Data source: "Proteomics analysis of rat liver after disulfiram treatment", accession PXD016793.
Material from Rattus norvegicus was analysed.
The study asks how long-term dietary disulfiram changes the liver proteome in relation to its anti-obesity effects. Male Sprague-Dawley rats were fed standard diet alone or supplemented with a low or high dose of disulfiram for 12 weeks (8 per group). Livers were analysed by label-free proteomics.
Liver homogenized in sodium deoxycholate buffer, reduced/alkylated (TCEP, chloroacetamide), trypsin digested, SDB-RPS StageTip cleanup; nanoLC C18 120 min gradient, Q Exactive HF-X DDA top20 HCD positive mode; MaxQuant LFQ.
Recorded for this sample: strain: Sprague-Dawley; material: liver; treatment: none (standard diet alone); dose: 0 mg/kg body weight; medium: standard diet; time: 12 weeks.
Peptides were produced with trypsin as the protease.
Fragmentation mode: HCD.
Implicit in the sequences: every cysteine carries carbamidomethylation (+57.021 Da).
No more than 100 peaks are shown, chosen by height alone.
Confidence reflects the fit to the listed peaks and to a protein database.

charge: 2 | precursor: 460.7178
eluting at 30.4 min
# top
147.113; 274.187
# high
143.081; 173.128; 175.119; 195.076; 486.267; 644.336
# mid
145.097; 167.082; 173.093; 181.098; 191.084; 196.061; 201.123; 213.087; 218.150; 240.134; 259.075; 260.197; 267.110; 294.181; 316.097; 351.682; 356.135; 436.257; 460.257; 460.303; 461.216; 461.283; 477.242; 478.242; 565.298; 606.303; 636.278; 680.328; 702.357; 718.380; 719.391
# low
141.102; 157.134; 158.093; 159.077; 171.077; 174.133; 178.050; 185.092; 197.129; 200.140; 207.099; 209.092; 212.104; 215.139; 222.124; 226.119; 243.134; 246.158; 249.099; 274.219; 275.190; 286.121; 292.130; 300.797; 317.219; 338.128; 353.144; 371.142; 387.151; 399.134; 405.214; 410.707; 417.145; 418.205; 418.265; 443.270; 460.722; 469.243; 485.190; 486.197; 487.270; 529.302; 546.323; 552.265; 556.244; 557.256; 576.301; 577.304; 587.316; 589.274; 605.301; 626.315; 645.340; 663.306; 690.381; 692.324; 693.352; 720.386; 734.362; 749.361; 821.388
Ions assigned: 147.113 y1 +K | 218.150 y2 +A | 436.257 y4 +FA | 565.298 y5 +E | 702.357 y6 +H | 351.682 y6^2+ | 356.135 b3 +SMH | 200.140 y2-18 | 201.123 y2-17 | 338.128 b3-18 | 191.084 a2 | 460.722 prec^2+
Match: SMHEFAAK
Assignment confidence: 99%
Mods: none
Chemical formula: C40H61N11O12S
Calculated mass: 919.4222 Da
Matched intensity: 18%
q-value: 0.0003
Observed mass: 919.421 Da